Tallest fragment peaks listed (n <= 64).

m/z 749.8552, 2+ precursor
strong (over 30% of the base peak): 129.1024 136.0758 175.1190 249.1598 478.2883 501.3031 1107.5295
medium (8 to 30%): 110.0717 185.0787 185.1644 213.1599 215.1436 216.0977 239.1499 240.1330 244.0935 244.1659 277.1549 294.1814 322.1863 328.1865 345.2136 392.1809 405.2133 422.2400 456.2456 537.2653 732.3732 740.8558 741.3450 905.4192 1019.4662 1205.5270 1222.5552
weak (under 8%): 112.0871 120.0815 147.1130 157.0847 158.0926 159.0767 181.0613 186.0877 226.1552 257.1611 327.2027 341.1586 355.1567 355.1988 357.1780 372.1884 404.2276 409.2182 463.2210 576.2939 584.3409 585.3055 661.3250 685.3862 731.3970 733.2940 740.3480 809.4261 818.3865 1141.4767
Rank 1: YLDANSGNADRFR (confidence 0.99)
Molecular formula: C63H95N21O22
Precursor error: -0.1 ppm
Protein: NADP-dependent oxidoreductase domain-containing protein (LOC100829984, I1GQB2)
Organism: Brachypodium distachyon
Observed mass: 1497.696 Da
Annotation:
112.0871	Imm-R-NH3
120.0815	Imm-F
136.0758	Imm-Y
158.0926	y1-NH3+
175.1190	y1+
186.0877	AN internal
249.1598	a2+
277.1549	b2+
322.1863	y2+
392.1809	b3+
463.2210	b4+
478.2883	y3+
576.2939	y4-NH3+
740.8558	parent-H2O++
741.3450	parent-NH3++
818.3865	y7-NH3+
905.4192	y8-NH3+
1019.4662	y9-NH3+
1107.5295	y10+
1205.5270	y11-NH3+
1222.5552	y11+

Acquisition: This one is from Brachypodium distachyon. Sample details: material: leaf; health: healthy; extract: co-immunoprecipitation eluate, in-gel trypsin digest. Cleaved with trypsin. These spectra were measured on Q Exactive HF. These are deconvoluted peaks, so an ion of higher charge, the precursor included, can appear at its 1+ m/z.